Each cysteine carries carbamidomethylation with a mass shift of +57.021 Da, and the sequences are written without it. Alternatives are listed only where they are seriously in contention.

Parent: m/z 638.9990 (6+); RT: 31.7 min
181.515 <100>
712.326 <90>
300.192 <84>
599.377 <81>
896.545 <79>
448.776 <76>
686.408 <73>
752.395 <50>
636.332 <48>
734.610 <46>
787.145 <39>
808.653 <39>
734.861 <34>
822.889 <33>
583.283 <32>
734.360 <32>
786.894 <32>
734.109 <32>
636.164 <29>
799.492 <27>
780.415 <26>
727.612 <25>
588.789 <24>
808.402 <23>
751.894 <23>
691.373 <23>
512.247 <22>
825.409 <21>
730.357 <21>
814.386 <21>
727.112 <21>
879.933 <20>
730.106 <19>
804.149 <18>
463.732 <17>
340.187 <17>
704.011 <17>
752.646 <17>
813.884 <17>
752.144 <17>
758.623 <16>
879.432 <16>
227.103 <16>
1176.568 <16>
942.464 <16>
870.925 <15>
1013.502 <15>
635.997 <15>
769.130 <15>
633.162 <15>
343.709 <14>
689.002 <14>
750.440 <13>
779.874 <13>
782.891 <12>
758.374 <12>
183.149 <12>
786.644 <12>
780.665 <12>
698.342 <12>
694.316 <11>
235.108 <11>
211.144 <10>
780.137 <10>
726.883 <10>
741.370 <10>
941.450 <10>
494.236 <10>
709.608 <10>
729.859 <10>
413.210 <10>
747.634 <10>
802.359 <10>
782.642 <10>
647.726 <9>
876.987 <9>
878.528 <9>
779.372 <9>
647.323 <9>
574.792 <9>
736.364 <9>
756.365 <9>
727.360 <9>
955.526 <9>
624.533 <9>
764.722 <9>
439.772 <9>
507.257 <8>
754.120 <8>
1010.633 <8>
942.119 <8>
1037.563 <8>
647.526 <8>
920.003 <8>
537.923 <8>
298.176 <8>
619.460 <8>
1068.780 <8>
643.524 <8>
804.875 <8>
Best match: ERPEAEITTKTEGDSIYASAHKFEELPLSPELLK (good)
Chemical formula: C170H270N42O58
Calculated mass: 3827.9469 Da
Explained intensity: 47%
Cleavages seen: 12 of 33
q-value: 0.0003
From protein: RNA helicase (CHLRE_06g306850v5, A0A2K3DRJ8)
Location: 85-118
Observed mass: 3827.950 Da
Order not shown by the fragments: E1-E4, T9-D14, Y17-L26, P30-K34
Explained peaks: internal-LP-CO (183.149); internal-LP (211.144); internal-PE (227.103); internal-YA (235.108); internal-PLS (298.176); y5^2 (300.192); internal-ELP (340.187); y6^2 (343.709); b7^2 (413.210); y8-H2O^2 (439.772); y8^2 (448.776); b8^2 (463.732); b4-H2O (494.236); b4 (512.247); b5 (583.283); y5 (599.377); parent-H2O^6 (635.997); parent-NH3^6 (636.164); parent-NH3^6 iso1 (636.332); y6 (686.408); y18^3 (691.373); b6-H2O (694.316); b6 (712.326); b14^2 (779.372); b14^2 iso1 (779.874); y7 (799.492); b15-H2O^2 (813.884); b15-H2O^2 iso1 (814.386); b15^2 (822.889); b7 (825.409); b16-NH3^2 (870.925); y8-H2O (878.528); b16^2 (879.432); b16^2 iso1 (879.933); y8 (896.545)

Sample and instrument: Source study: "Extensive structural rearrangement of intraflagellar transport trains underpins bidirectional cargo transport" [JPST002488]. Sampled organism(s): Chlamydomonas reinhardtii. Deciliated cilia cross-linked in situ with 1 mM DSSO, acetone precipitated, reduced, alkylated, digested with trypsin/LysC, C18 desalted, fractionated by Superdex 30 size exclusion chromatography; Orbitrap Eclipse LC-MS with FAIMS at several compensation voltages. The sample: strain: CC-4422 (dhc1b-3, mt+); genotype: dhc1b-3 temperature-sensitive dynein-2 heavy chain mutant; material: cilia; treatment: 34 °C for 10 hours, in situ DSSO cross-linking; medium: Tris-acetate-phosphate (TAP); extract: DSSO cross-linked peptides, size exclusion chromatography fraction; fraction: SEC B2. Digestion: trypsin. Instrument of acquisition: Orbitrap Eclipse.